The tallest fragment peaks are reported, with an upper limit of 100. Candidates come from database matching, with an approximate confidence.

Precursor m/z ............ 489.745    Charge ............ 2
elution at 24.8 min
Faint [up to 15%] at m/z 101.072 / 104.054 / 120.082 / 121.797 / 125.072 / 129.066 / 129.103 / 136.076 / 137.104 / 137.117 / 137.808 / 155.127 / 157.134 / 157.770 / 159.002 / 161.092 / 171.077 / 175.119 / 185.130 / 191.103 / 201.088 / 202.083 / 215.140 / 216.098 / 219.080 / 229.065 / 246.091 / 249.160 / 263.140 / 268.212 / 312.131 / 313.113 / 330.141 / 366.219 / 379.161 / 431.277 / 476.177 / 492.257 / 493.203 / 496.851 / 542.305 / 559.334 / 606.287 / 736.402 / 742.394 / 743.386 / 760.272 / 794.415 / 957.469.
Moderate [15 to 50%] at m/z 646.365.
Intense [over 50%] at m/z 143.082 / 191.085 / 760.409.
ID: SMNSQYLK(+8)
Assignment confidence: confident
Next best: none close
Modified residues: a heavy SILAC label on K8 | Formula: C35[13C]6H67N9[15N]2O14S | Theoretical neutral mass: 977.4732 Da | Backbone bonds with an ion: 6 of 7 | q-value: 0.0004 | Protein: Lysosomal protective protein (CTSA, P10619) | Protein's organism: Homo sapiens | Measured neutral mass: 977.475 Da
Fragment assignments: 155.127 [y1]; 268.212 [y2]; 431.277 [y3]; 559.334 [y4]; 646.365 [y5]; 760.409 [y6]; 219.080 [b2]; 137.117 [y1-H2O]; 542.305 [y4-NH3]; 742.394 [y6-H2O]; 743.386 [y6-NH3]; 191.085 [a2]; 202.083 [int(NS)]; 216.098 [int(SQ)]; 246.091 [int(MN)]; 312.131 [int(NSQ-H2O)]; 330.141 [int(NSQ)]; 379.161 [int(SQY)]; 493.203 [int(NSQY)]; 101.072 [Q immonium]; 104.054 [M immonium]; 136.076 [Y immonium]

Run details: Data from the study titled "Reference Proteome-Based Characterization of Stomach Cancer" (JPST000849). The biological material was derived from Homo sapiens. Conditions of this sample: strain: MKN-74; material: cells; health: stomach cancer; fraction: fraction 7. Digestion of the proteins employed trypsin. Spectra were recorded on Q Exactive using HCD fragmentation.